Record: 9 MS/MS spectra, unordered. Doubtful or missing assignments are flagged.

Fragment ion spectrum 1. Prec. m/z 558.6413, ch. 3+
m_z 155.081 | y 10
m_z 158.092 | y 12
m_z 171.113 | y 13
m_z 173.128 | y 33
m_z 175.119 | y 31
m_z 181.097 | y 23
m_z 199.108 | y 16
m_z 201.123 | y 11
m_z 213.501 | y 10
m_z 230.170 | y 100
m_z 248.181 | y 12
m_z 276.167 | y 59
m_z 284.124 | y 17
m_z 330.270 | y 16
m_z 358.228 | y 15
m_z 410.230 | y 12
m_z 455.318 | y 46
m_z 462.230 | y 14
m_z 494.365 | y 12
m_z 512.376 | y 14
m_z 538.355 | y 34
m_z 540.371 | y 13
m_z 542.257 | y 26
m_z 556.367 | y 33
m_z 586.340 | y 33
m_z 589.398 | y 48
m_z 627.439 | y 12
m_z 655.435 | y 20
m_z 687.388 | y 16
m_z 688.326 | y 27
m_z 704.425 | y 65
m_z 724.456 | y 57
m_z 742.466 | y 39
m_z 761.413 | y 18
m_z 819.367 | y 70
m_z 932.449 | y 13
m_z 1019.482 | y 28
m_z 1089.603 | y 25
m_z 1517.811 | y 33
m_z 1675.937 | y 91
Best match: K(+229.16)PTVSIMEPGETR
Probability: 98%
PTMs: a TMT 6/10/11-plex tag on K1
Formula: C69[13C]4H125N18[15N]O23S
Theoretical neutral mass: 1672.9021 Da
Bonds covered: 9 of 12
Protein's organism: Homo sapiens
Explained peaks:
m_z 155.081 | y 10 | assignment internal-PG
m_z 158.092 | y 12 | assignment y1-NH3
m_z 171.113 | y 13 | assignment internal-PT-CO
m_z 173.128 | y 33 | assignment internal-TV-CO
m_z 175.119 | y 31 | assignment y1
m_z 181.097 | y 23 | assignment internal-PT-H2O
m_z 199.108 | y 16 | assignment internal-PT
m_z 201.123 | y 11 | assignment internal-TV
m_z 213.501 | y 10 | assignment ?
m_z 230.170 | y 100 | assignment tag ion
m_z 248.181 | y 12 | assignment ?
m_z 276.167 | y 59 | assignment y2
m_z 284.124 | y 17 | assignment internal-EPG
m_z 330.270 | y 16 | assignment a1
m_z 358.228 | y 15 | assignment ?
m_z 410.230 | y 12 | assignment ?
m_z 455.318 | y 46 | assignment b2
m_z 462.230 | y 14 | assignment y4
m_z 494.365 | y 12 | assignment ?
m_z 512.376 | y 14 | assignment ?
m_z 538.355 | y 34 | assignment b3-H2O
m_z 540.371 | y 13 | assignment ?
m_z 542.257 | y 26 | assignment y5-NH3
m_z 556.367 | y 33 | assignment b3
m_z 586.340 | y 33 | assignment ?
m_z 589.398 | y 48 | assignment ?
m_z 627.439 | y 12 | assignment a4
m_z 655.435 | y 20 | assignment b4
m_z 687.388 | y 16 | assignment ?
m_z 688.326 | y 27 | assignment y6
m_z 704.425 | y 65 | assignment ?
m_z 724.456 | y 57 | assignment b5-H2O
m_z 742.466 | y 39 | assignment b5
m_z 761.413 | y 18 | assignment ?
m_z 819.367 | y 70 | assignment y7
m_z 932.449 | y 13 | assignment y8
m_z 1019.482 | y 28 | assignment y9
m_z 1089.603 | y 25 | assignment ?
m_z 1517.811 | y 33 | assignment ?
m_z 1675.937 | y 91 | assignment ?

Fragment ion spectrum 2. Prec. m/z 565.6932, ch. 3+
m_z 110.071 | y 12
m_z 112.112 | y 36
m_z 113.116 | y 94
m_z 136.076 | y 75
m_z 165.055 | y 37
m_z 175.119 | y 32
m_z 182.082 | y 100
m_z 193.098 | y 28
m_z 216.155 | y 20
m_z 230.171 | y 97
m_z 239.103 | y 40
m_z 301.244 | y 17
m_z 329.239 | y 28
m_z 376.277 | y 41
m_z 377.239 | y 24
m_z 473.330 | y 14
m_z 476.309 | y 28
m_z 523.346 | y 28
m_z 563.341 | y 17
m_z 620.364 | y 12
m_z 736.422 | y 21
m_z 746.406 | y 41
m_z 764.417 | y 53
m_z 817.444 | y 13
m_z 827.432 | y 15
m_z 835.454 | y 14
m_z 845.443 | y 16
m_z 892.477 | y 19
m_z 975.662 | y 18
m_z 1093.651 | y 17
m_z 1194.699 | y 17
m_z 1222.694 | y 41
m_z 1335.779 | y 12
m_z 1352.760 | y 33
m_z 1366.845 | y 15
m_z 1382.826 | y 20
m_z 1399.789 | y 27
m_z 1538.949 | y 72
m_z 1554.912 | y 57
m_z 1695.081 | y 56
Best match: (+229.16)-VLYDEIK(+229.16)K(+229.16)
Probability: 15%
Alternative assignments: (+229.16)-VLYDELK(+229.16)K(+229.16) (15%)
Explained peaks, taking the likeliest candidate:
m_z 110.071 | y 12 | assignment ?
m_z 112.112 | y 36 | assignment ?
m_z 113.116 | y 94 | assignment ?
m_z 136.076 | y 75 | assignment immonium Y
m_z 165.055 | y 37 | assignment ?
m_z 175.119 | y 32 | assignment ?
m_z 182.082 | y 100 | assignment ?
m_z 193.098 | y 28 | assignment ?
m_z 216.155 | y 20 | assignment ?
m_z 230.171 | y 97 | assignment tag ion
m_z 239.103 | y 40 | assignment ?
m_z 301.244 | y 17 | assignment a1
m_z 329.239 | y 28 | assignment b1
m_z 376.277 | y 41 | assignment y1
m_z 377.239 | y 24 | assignment ?
m_z 473.330 | y 14 | assignment ?
m_z 476.309 | y 28 | assignment ?
m_z 523.346 | y 28 | assignment ?
m_z 563.341 | y 17 | assignment ?
m_z 620.364 | y 12 | assignment ?
m_z 736.422 | y 21 | assignment ?
m_z 746.406 | y 41 | assignment ?
m_z 764.417 | y 53 | assignment ?
m_z 817.444 | y 13 | assignment ?
m_z 827.432 | y 15 | assignment ?
m_z 835.454 | y 14 | assignment ?
m_z 845.443 | y 16 | assignment ?
m_z 892.477 | y 19 | assignment ?
m_z 975.662 | y 18 | assignment y4
m_z 1093.651 | y 17 | assignment ?
m_z 1194.699 | y 17 | assignment ?
m_z 1222.694 | y 41 | assignment ?
m_z 1335.779 | y 12 | assignment ?
m_z 1352.760 | y 33 | assignment ?
m_z 1366.845 | y 15 | assignment y7
m_z 1382.826 | y 20 | assignment ?
m_z 1399.789 | y 27 | assignment ?
m_z 1538.949 | y 72 | assignment ?
m_z 1554.912 | y 57 | assignment ?
m_z 1695.081 | y 56 | assignment ?

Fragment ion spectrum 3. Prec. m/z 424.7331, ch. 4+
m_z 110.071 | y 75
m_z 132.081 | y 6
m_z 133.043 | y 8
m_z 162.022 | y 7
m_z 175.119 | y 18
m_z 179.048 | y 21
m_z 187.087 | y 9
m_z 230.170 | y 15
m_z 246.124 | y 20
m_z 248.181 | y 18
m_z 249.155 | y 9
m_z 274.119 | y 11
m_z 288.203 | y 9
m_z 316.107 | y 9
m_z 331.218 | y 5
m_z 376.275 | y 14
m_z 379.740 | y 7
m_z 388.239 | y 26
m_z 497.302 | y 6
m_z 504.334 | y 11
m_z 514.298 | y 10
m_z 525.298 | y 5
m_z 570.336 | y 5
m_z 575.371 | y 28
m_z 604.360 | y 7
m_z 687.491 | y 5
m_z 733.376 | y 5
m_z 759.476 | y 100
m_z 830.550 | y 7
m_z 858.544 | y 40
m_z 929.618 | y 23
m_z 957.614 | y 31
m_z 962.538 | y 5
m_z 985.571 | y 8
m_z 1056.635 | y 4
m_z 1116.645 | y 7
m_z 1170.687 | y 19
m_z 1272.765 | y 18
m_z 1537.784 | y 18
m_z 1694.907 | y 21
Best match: (+229.16)-MEK(+229.16)DREIC(+57.02)R at M+1
Probability: 50%
Explained peaks:
m_z 110.071 | y 75 | assignment ?
m_z 132.081 | y 6 | assignment ?
m_z 133.043 | y 8 | assignment immonium C(cam)
m_z 162.022 | y 7 | assignment ?
m_z 175.119 | y 18 | assignment y1
m_z 179.048 | y 21 | assignment ?
m_z 187.087 | y 9 | assignment ?
m_z 230.170 | y 15 | assignment tag ion
m_z 246.124 | y 20 | assignment ?
m_z 248.181 | y 18 | assignment ?
m_z 249.155 | y 9 | assignment ?
m_z 274.119 | y 11 | assignment ?
m_z 288.203 | y 9 | assignment ?
m_z 316.107 | y 9 | assignment ?
m_z 331.218 | y 5 | assignment ?
m_z 376.275 | y 14 | assignment ?
m_z 379.740 | y 7 | assignment ?
m_z 388.239 | y 26 | assignment ?
m_z 497.302 | y 6 | assignment ?
m_z 504.334 | y 11 | assignment ?
m_z 514.298 | y 10 | assignment ?
m_z 525.298 | y 5 | assignment ?
m_z 570.336 | y 5 | assignment ?
m_z 575.371 | y 28 | assignment ?
m_z 604.360 | y 7 | assignment ?
m_z 687.491 | y 5 | assignment ?
m_z 733.376 | y 5 | assignment y5
m_z 759.476 | y 100 | assignment ?
m_z 830.550 | y 7 | assignment ?
m_z 858.544 | y 40 | assignment ?
m_z 929.618 | y 23 | assignment ?
m_z 957.614 | y 31 | assignment ?
m_z 962.538 | y 5 | assignment b4
m_z 985.571 | y 8 | assignment ?
m_z 1056.635 | y 4 | assignment ?
m_z 1116.645 | y 7 | assignment ?
m_z 1170.687 | y 19 | assignment ?
m_z 1272.765 | y 18 | assignment ?
m_z 1537.784 | y 18 | assignment ?
m_z 1694.907 | y 21 | assignment parent

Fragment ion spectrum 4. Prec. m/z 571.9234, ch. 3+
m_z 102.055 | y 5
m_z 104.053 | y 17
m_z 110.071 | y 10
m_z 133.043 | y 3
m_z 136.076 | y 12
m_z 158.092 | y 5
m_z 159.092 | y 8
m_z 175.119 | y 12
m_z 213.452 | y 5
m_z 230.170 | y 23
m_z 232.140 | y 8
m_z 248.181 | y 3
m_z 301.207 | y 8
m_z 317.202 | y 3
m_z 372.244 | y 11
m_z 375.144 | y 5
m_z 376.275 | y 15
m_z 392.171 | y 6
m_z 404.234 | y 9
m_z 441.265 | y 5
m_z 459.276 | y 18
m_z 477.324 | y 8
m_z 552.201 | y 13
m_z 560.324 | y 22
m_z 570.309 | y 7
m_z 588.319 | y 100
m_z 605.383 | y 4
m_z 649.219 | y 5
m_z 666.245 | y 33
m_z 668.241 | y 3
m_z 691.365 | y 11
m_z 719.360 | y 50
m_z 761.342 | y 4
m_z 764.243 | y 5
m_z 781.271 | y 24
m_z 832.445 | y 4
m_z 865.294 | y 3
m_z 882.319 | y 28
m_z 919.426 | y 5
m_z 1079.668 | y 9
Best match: (+229.16)-AASEMLTN(+0.98)NC(+57.02)C(+57.02)GR
Probability: 98%
PTMs: a TMT 6/10/11-plex tag on the N-terminus, deamidation on N8, carbamidomethylation on C10 and carbamidomethylation on C11
Formula: C63[13C]4H113N20[15N]O25S3
Theoretical neutral mass: 1712.7483 Da
Bonds covered: 12 of 12
Protein's organism: Homo sapiens
Explained peaks:
m_z 102.055 | y 5 | assignment immonium E
m_z 104.053 | y 17 | assignment immonium M
m_z 110.071 | y 10 | assignment ?
m_z 133.043 | y 3 | assignment immonium C(cam)
m_z 136.076 | y 12 | assignment ?
m_z 158.092 | y 5 | assignment y1-NH3
m_z 159.092 | y 8 | assignment ?
m_z 175.119 | y 12 | assignment y1
m_z 213.452 | y 5 | assignment ?
m_z 230.170 | y 23 | assignment tag ion
m_z 232.140 | y 8 | assignment y2
m_z 248.181 | y 3 | assignment ?
m_z 301.207 | y 8 | assignment b1
m_z 317.202 | y 3 | assignment ?
m_z 372.244 | y 11 | assignment b2
m_z 375.144 | y 5 | assignment y3-NH3
m_z 376.275 | y 15 | assignment ?
m_z 392.171 | y 6 | assignment y3
m_z 404.234 | y 9 | assignment ?
m_z 441.265 | y 5 | assignment b3-H2O
m_z 459.276 | y 18 | assignment b3
m_z 477.324 | y 8 | assignment ?
m_z 552.201 | y 13 | assignment y4
m_z 560.324 | y 22 | assignment a4
m_z 570.309 | y 7 | assignment b4-H2O
m_z 588.319 | y 100 | assignment b4
m_z 605.383 | y 4 | assignment ?
m_z 649.219 | y 5 | assignment y5-NH3
m_z 666.245 | y 33 | assignment y5
m_z 668.241 | y 3 | assignment ?
m_z 691.365 | y 11 | assignment a5
m_z 719.360 | y 50 | assignment b5
m_z 761.342 | y 4 | assignment ?
m_z 764.243 | y 5 | assignment y6-NH3
m_z 781.271 | y 24 | assignment y6
m_z 832.445 | y 4 | assignment b6
m_z 865.294 | y 3 | assignment y7-NH3
m_z 882.319 | y 28 | assignment y7
m_z 919.426 | y 5 | assignment ?
m_z 1079.668 | y 9 | assignment ?

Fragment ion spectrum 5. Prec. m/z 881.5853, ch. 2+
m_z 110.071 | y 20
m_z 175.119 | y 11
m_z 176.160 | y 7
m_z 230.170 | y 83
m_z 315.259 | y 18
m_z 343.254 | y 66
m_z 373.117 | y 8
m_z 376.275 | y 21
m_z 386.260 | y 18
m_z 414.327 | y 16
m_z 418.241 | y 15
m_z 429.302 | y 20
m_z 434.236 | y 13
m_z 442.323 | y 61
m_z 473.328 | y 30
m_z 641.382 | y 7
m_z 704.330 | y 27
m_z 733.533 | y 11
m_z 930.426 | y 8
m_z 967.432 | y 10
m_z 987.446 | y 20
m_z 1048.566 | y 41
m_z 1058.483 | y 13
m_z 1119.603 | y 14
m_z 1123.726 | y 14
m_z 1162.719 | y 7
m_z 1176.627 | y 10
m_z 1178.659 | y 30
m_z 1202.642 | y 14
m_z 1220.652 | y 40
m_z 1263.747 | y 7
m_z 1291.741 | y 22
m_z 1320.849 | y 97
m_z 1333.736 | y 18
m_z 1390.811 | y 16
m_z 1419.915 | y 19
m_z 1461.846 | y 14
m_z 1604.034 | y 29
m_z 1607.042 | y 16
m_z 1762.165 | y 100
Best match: (+229.16)-LVPVGYGIK(+229.16)K(+229.16) at M+1
Probability: 99%
PTMs: a TMT 6/10/11-plex tag on the N-terminus, a TMT 6/10/11-plex tag on K9 and a TMT 6/10/11-plex tag on K10
Formula: C76[13C]12H148N15[15N]3O18
Theoretical neutral mass: 1760.1533 Da
Bonds covered: 5 of 9
Protein's organism: Homo sapiens
Explained peaks:
m_z 110.071 | y 20 | assignment ?
m_z 175.119 | y 11 | assignment ?
m_z 176.160 | y 7 | assignment ?
m_z 230.170 | y 83 | assignment tag ion
m_z 315.259 | y 18 | assignment a1
m_z 343.254 | y 66 | assignment b1
m_z 373.117 | y 8 | assignment ?
m_z 376.275 | y 21 | assignment y1
m_z 386.260 | y 18 | assignment ?
m_z 414.327 | y 16 | assignment a2
m_z 418.241 | y 15 | assignment ?
m_z 429.302 | y 20 | assignment ?
m_z 434.236 | y 13 | assignment ?
m_z 442.323 | y 61 | assignment b2
m_z 473.328 | y 30 | assignment ?
m_z 641.382 | y 7 | assignment ?
m_z 704.330 | y 27 | assignment ?
m_z 733.533 | y 11 | assignment y2
m_z 930.426 | y 8 | assignment ?
m_z 967.432 | y 10 | assignment ?
m_z 987.446 | y 20 | assignment ?
m_z 1048.566 | y 41 | assignment ?
m_z 1058.483 | y 13 | assignment ?
m_z 1119.603 | y 14 | assignment ?
m_z 1123.726 | y 14 | assignment y6
m_z 1162.719 | y 7 | assignment ?
m_z 1176.627 | y 10 | assignment ?
m_z 1178.659 | y 30 | assignment ?
m_z 1202.642 | y 14 | assignment ?
m_z 1220.652 | y 40 | assignment ?
m_z 1263.747 | y 7 | assignment ?
m_z 1291.741 | y 22 | assignment ?
m_z 1320.849 | y 97 | assignment ?
m_z 1333.736 | y 18 | assignment ?
m_z 1390.811 | y 16 | assignment ?
m_z 1419.915 | y 19 | assignment ?
m_z 1461.846 | y 14 | assignment ?
m_z 1604.034 | y 29 | assignment ?
m_z 1607.042 | y 16 | assignment ?
m_z 1762.165 | y 100 | assignment ?

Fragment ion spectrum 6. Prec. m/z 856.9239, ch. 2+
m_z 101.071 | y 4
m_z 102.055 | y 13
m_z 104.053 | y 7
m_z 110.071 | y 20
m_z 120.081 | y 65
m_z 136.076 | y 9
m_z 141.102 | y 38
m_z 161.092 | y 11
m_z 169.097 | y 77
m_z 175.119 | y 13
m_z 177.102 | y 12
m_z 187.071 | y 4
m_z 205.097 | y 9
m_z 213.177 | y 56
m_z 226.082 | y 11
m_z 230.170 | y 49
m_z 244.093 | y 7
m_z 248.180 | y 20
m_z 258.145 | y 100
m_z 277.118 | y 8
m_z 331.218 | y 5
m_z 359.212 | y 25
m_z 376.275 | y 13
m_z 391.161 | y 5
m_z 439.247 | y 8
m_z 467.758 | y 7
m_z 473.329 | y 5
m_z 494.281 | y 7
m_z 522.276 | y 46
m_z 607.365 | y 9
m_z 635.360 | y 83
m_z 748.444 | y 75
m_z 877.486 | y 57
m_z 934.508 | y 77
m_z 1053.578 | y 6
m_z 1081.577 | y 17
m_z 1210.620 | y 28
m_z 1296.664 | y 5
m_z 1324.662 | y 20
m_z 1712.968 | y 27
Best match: (+229.16)-EYIIEGFENMPAA
Probability: 99%
PTMs: a TMT 6/10/11-plex tag on the N-terminus
Formula: C75[13C]4H118N15[15N]O24S
Theoretical neutral mass: 1711.8330 Da
Bonds covered: 11 of 12
Protein's organism: Homo sapiens
Cleavage: one end was not made by the enzyme
Explained peaks:
m_z 101.071 | y 4 | assignment ?
m_z 102.055 | y 13 | assignment immonium E
m_z 104.053 | y 7 | assignment immonium M
m_z 110.071 | y 20 | assignment ?
m_z 120.081 | y 65 | assignment immonium F
m_z 136.076 | y 9 | assignment immonium Y
m_z 141.102 | y 38 | assignment internal-PA-CO
m_z 161.092 | y 11 | assignment y2
m_z 169.097 | y 77 | assignment internal-PA
m_z 175.119 | y 13 | assignment ?
m_z 177.102 | y 12 | assignment internal-GF-CO
m_z 187.071 | y 4 | assignment internal-EG
m_z 205.097 | y 9 | assignment internal-GF
m_z 213.177 | y 56 | assignment ?
m_z 226.082 | y 11 | assignment internal-EN-H2O
m_z 230.170 | y 49 | assignment tag ion
m_z 244.093 | y 7 | assignment internal-EN
m_z 248.180 | y 20 | assignment ?
m_z 258.145 | y 100 | assignment y3
m_z 277.118 | y 8 | assignment internal-FE
m_z 331.218 | y 5 | assignment a1
m_z 359.212 | y 25 | assignment b1
m_z 376.275 | y 13 | assignment ?
m_z 391.161 | y 5 | assignment internal-FEN
m_z 439.247 | y 8 | assignment ?
m_z 467.758 | y 7 | assignment ?
m_z 473.329 | y 5 | assignment ?
m_z 494.281 | y 7 | assignment a2
m_z 522.276 | y 46 | assignment b2
m_z 607.365 | y 9 | assignment a3
m_z 635.360 | y 83 | assignment b3
m_z 748.444 | y 75 | assignment b4
m_z 877.486 | y 57 | assignment b5
m_z 934.508 | y 77 | assignment b6
m_z 1053.578 | y 6 | assignment a7
m_z 1081.577 | y 17 | assignment b7
m_z 1210.620 | y 28 | assignment b8
m_z 1296.664 | y 5 | assignment a9
m_z 1324.662 | y 20 | assignment b9
m_z 1712.968 | y 27 | assignment ?

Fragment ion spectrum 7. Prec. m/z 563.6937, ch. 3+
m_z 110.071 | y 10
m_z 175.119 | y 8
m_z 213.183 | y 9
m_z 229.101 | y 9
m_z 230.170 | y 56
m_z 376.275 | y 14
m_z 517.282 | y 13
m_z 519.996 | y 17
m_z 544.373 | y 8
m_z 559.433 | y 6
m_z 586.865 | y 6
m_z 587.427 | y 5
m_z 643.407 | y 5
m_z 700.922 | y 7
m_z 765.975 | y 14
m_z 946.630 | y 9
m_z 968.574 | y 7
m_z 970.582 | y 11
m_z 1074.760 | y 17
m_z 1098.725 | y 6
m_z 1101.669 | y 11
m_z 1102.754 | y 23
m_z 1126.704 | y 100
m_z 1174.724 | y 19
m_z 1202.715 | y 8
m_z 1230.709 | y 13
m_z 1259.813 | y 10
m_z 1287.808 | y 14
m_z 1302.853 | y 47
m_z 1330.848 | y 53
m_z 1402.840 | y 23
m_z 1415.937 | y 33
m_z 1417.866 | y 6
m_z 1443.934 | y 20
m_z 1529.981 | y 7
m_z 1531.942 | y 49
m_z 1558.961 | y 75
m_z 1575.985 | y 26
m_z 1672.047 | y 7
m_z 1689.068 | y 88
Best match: (+229.16)-K(+229.16)TGK(+229.16)PMINL
Probability: 45%
Explained peaks:
m_z 110.071 | y 10 | assignment ?
m_z 175.119 | y 8 | assignment ?
m_z 213.183 | y 9 | assignment ?
m_z 229.101 | y 9 | assignment ?
m_z 230.170 | y 56 | assignment tag ion
m_z 376.275 | y 14 | assignment ?
m_z 517.282 | y 13 | assignment ?
m_z 519.996 | y 17 | assignment ?
m_z 544.373 | y 8 | assignment ?
m_z 559.433 | y 6 | assignment a1
m_z 586.865 | y 6 | assignment ?
m_z 587.427 | y 5 | assignment b1
m_z 643.407 | y 5 | assignment ?
m_z 700.922 | y 7 | assignment ?
m_z 765.975 | y 14 | assignment ?
m_z 946.630 | y 9 | assignment ?
m_z 968.574 | y 7 | assignment ?
m_z 970.582 | y 11 | assignment ?
m_z 1074.760 | y 17 | assignment a4
m_z 1098.725 | y 6 | assignment ?
m_z 1101.669 | y 11 | assignment ?
m_z 1102.754 | y 23 | assignment b4
m_z 1126.704 | y 100 | assignment ?
m_z 1174.724 | y 19 | assignment ?
m_z 1202.715 | y 8 | assignment ?
m_z 1230.709 | y 13 | assignment ?
m_z 1259.813 | y 10 | assignment ?
m_z 1287.808 | y 14 | assignment ?
m_z 1302.853 | y 47 | assignment a6
m_z 1330.848 | y 53 | assignment b6
m_z 1402.840 | y 23 | assignment ?
m_z 1415.937 | y 33 | assignment a7
m_z 1417.866 | y 6 | assignment ?
m_z 1443.934 | y 20 | assignment b7
m_z 1529.981 | y 7 | assignment ?
m_z 1531.942 | y 49 | assignment ?
m_z 1558.961 | y 75 | assignment ?
m_z 1575.985 | y 26 | assignment ?
m_z 1672.047 | y 7 | assignment ?
m_z 1689.068 | y 88 | assignment parent

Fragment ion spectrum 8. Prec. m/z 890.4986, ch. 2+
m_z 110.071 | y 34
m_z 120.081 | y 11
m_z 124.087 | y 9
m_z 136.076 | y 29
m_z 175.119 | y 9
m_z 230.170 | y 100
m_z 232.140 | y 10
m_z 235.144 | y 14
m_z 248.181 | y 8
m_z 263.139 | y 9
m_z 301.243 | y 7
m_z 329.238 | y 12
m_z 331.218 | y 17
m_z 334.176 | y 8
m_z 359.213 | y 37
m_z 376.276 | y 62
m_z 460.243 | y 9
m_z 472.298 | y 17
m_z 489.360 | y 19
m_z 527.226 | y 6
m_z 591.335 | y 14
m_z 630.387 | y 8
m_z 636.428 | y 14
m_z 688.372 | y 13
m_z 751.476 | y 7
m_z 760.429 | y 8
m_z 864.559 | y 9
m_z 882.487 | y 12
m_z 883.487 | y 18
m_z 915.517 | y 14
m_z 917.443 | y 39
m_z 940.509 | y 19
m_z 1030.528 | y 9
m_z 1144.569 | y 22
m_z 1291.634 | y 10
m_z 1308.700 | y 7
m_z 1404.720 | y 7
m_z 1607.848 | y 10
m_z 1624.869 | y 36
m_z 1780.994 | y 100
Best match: (+229.16)-ELSENDLNFIK(+229.16)
Probability: 99%
PTMs: a TMT 6/10/11-plex tag on the N-terminus and a TMT 6/10/11-plex tag on K11
Formula: C74[13C]8H132N16[15N]2O25
Theoretical neutral mass: 1778.9820 Da
Bonds covered: 8 of 10
Protein's organism: Homo sapiens
Cleavage: one end was not made by the enzyme
Explained peaks:
m_z 110.071 | y 34 | assignment ?
m_z 120.081 | y 11 | assignment immonium F
m_z 124.087 | y 9 | assignment ?
m_z 136.076 | y 29 | assignment ?
m_z 175.119 | y 9 | assignment ?
m_z 230.170 | y 100 | assignment tag ion
m_z 232.140 | y 10 | assignment ?
m_z 235.144 | y 14 | assignment ?
m_z 248.181 | y 8 | assignment ?
m_z 263.139 | y 9 | assignment ?
m_z 301.243 | y 7 | assignment ?
m_z 329.238 | y 12 | assignment ?
m_z 331.218 | y 17 | assignment a1
m_z 334.176 | y 8 | assignment ?
m_z 359.213 | y 37 | assignment b1
m_z 376.276 | y 62 | assignment y1
m_z 460.243 | y 9 | assignment ?
m_z 472.298 | y 17 | assignment b2
m_z 489.360 | y 19 | assignment y2
m_z 527.226 | y 6 | assignment ?
m_z 591.335 | y 14 | assignment ?
m_z 630.387 | y 8 | assignment ?
m_z 636.428 | y 14 | assignment y3
m_z 688.372 | y 13 | assignment b4
m_z 751.476 | y 7 | assignment ?
m_z 760.429 | y 8 | assignment ?
m_z 864.559 | y 9 | assignment ?
m_z 882.487 | y 12 | assignment ?
m_z 883.487 | y 18 | assignment ?
m_z 915.517 | y 14 | assignment ?
m_z 917.443 | y 39 | assignment b6
m_z 940.509 | y 19 | assignment ?
m_z 1030.528 | y 9 | assignment b7
m_z 1144.569 | y 22 | assignment b8
m_z 1291.634 | y 10 | assignment b9
m_z 1308.700 | y 7 | assignment y9
m_z 1404.720 | y 7 | assignment b10
m_z 1607.848 | y 10 | assignment ?
m_z 1624.869 | y 36 | assignment ?
m_z 1780.994 | y 100 | assignment ?

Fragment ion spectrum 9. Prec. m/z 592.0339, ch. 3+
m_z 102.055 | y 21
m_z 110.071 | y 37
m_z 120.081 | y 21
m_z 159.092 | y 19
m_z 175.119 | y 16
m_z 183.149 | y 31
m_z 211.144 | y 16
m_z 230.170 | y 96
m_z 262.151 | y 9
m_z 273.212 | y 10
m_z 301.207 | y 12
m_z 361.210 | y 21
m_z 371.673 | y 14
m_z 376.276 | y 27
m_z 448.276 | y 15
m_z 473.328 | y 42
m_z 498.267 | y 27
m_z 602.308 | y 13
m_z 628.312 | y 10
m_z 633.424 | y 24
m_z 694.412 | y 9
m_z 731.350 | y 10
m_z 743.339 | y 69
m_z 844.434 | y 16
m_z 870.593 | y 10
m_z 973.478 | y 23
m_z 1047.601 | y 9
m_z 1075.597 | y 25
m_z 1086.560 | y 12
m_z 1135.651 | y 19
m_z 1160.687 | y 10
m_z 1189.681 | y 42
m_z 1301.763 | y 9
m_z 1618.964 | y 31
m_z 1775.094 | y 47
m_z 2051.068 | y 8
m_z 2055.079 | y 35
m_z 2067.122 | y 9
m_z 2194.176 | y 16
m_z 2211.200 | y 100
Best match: (+229.16)-ADK(+229.16)AAC(+57.02)LLPK(+229.16)
Probability: 70%
Explained peaks:
m_z 102.055 | y 21 | assignment ?
m_z 110.071 | y 37 | assignment ?
m_z 120.081 | y 21 | assignment ?
m_z 159.092 | y 19 | assignment ?
m_z 175.119 | y 16 | assignment ?
m_z 183.149 | y 31 | assignment ?
m_z 211.144 | y 16 | assignment ?
m_z 230.170 | y 96 | assignment tag ion
m_z 262.151 | y 9 | assignment ?
m_z 273.212 | y 10 | assignment a1
m_z 301.207 | y 12 | assignment b1
m_z 361.210 | y 21 | assignment ?
m_z 371.673 | y 14 | assignment ?
m_z 376.276 | y 27 | assignment y1
m_z 448.276 | y 15 | assignment ?
m_z 473.328 | y 42 | assignment y2
m_z 498.267 | y 27 | assignment ?
m_z 602.308 | y 13 | assignment ?
m_z 628.312 | y 10 | assignment ?
m_z 633.424 | y 24 | assignment ?
m_z 694.412 | y 9 | assignment ?
m_z 731.350 | y 10 | assignment ?
m_z 743.339 | y 69 | assignment ?
m_z 844.434 | y 16 | assignment ?
m_z 870.593 | y 10 | assignment ?
m_z 973.478 | y 23 | assignment ?
m_z 1047.601 | y 9 | assignment a6
m_z 1075.597 | y 25 | assignment b6
m_z 1086.560 | y 12 | assignment ?
m_z 1135.651 | y 19 | assignment ?
m_z 1160.687 | y 10 | assignment ?
m_z 1189.681 | y 42 | assignment ?
m_z 1301.763 | y 9 | assignment b8
m_z 1618.964 | y 31 | assignment ?
m_z 1775.094 | y 47 | assignment ?
m_z 2051.068 | y 8 | assignment ?
m_z 2055.079 | y 35 | assignment ?
m_z 2067.122 | y 9 | assignment ?
m_z 2194.176 | y 16 | assignment ?
m_z 2211.200 | y 100 | assignment ?

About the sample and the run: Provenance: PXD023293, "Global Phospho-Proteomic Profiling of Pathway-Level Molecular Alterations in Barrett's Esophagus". The sample was obtained from Homo sapiens. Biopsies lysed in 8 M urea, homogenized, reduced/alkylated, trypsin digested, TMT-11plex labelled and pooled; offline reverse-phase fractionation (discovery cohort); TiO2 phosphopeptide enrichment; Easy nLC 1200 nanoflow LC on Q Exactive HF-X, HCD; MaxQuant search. Enzymatic digestion was performed using trypsin. Instrument for these spectra: Q Exactive HF-X. Fragments with a clear isotope pattern were recalculated as singly charged ions.